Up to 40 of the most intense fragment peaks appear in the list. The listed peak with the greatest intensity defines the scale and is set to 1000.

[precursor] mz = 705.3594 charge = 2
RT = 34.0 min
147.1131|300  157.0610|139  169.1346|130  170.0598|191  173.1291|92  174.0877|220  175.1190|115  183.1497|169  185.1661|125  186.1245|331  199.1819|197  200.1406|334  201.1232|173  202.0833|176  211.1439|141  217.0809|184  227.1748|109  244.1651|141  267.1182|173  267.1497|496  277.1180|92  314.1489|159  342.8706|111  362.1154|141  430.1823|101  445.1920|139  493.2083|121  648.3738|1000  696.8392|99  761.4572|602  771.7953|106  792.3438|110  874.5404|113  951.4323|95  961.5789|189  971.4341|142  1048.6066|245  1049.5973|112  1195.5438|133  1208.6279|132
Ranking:
* NSC(cam)SSIIPSFGIK	99%
Modified residues: carbamidomethylation on C3
Molecular formula: C61H100N16O20S
Calculated mass: 1408.7021 Da
Error: +1.6 ppm
Matched intensity: 52%
Cleavages seen: 7 of 12
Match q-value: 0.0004
Observed mass: 1408.704 Da
Order taken from the database: N1-S2, P8-I12
Identified fragments: 147.1131 -> y1 +K, 648.3738 -> y6, 761.4572 -> y7 +I, 874.5404 -> y8 +I, 961.5789 -> y9 +S, 1048.6066 -> y10 +S, 1208.6279 -> y11 +C(cam), 202.0833 -> b2 +NS, 362.1154 -> b3 +C(cam), 174.0877 -> a2, 696.8392 -> parent-NH3++, 173.1291 -> internal SI-CO, 183.1497 -> internal IP-CO, 199.1819 -> internal II-CO, 201.1232 -> internal SI, 211.1439 -> internal IP, 227.1748 -> internal II

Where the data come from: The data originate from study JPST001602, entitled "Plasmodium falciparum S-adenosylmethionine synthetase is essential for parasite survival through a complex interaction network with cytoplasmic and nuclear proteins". Sample details: organism: Plasmodium falciparum; strain: NF54; extract: streptavidin pull-down of biotinylated proteins; method: nanoLC-MS/MS Orbitrap Exploris 480 DDA positive mode. Enzyme used for proteolysis: trypsin. Ion dissociation was performed by HCD.